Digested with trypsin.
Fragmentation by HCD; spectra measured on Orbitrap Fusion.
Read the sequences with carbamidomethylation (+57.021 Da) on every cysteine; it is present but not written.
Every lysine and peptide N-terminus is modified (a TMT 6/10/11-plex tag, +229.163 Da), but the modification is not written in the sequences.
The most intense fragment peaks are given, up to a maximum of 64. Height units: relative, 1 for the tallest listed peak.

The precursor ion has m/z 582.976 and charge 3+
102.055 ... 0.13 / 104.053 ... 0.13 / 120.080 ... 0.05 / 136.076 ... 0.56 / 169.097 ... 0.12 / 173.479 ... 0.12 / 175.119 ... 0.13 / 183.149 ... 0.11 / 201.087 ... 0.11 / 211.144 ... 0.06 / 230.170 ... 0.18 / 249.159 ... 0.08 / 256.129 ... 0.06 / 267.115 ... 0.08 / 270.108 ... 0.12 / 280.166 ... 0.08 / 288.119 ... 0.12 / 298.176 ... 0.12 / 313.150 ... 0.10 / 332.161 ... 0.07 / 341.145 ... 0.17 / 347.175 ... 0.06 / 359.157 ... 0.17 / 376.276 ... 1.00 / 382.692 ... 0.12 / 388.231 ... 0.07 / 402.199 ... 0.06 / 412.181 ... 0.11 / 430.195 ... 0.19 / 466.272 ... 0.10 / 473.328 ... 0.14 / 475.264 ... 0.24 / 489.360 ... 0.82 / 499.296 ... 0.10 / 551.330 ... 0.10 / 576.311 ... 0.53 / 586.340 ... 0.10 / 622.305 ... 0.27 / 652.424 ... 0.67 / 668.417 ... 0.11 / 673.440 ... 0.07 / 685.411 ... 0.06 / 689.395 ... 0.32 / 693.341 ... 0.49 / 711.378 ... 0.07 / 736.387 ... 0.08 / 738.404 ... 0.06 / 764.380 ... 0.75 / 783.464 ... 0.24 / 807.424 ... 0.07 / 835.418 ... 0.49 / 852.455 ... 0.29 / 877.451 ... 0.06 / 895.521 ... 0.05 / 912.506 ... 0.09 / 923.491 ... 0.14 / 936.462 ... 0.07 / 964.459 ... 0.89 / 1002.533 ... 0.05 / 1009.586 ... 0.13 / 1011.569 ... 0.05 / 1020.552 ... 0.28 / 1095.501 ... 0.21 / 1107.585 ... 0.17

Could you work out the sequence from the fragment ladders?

For precursor m/z 582.976 and charge 3+: neutral mass 1745.906 Da.

y ladder (C-terminus first), start = water + proton (19.018):
y1 376.276: +357.258 = K(+229.16)
y2 489.360: +113.084 = L/I
y3 652.424: +163.064 = Y
y4 783.464: +131.040 = M
y5 912.506: +129.042 = E
Last y ion to whole peptide (MH+): 834.41 = residues left unassigned

b ions: N-terminus first, starting mass one proton (1.007):
b? 622.305: +621.298 = residues left unassigned
b? 693.341: +71.036 = A
b? 764.380: +71.039 = A
b? 835.418: +71.038 = A
b? 964.459: +129.041 = E
b? 1095.501: +131.042 = M
From the last b ion to the whole peptide (MH+, less water): 633.40 = residues left unassigned

So far the sequence reads <621.298>AAAEMYLK, with masses in place of the unread parts. Mass does not tell L from I, so L stands for either.

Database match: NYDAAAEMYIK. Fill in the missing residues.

621.298: [+229.1629]-NYD, 621.296 by calculation
Whole peptide: calculated 1745.906 Da, measured 1745.906.

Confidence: 99%
Fragment annotation: [(376.28, "y1"), (964.46, "b7"), (489.36, "y2"), (764.38, "b5"), (652.42, "y3"), (136.08, "Y immonium"), (835.42, "b6"), (693.34, "b4"), (622.31, "b3"), (783.46, "y4"), (1095.50, "b8"), (230.17, "tag ion"), (104.05, "M immonium"), (102.06, "E immonium"), (201.09, "int. AE"), (912.51, "y5"), (736.39, "a5"), (936.46, "a7"), (807.42, "a6")]